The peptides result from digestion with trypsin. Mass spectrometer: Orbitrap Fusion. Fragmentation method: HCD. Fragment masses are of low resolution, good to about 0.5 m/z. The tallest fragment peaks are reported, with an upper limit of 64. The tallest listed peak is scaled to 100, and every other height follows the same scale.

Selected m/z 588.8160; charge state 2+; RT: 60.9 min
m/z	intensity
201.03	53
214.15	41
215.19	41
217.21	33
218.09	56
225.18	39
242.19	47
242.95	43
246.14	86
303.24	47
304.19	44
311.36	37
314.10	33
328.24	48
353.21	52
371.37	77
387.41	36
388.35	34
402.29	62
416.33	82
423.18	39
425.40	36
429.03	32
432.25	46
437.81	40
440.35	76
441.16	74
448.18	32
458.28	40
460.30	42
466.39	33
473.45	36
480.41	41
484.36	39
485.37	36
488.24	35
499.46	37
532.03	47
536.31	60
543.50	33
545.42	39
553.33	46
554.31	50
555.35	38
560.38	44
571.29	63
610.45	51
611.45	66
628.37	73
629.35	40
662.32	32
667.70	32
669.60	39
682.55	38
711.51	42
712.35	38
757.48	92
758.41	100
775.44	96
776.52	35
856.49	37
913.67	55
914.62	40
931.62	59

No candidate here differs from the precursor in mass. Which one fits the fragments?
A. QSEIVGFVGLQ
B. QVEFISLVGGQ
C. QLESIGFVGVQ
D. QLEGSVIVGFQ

C

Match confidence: confident
Assignments: 214.15 is a2, 225.18 is b2-NH3, 242.19 is b2, 246.14 is y2, 303.24 is y3, 353.21 is b3-H2O, 402.29 is y4, 458.28 is b4, 571.29 is b5, 628.37 is b6, 629.35 is b6 13C, 775.44 is b7, 776.52 is b7 13C, 931.62 is b9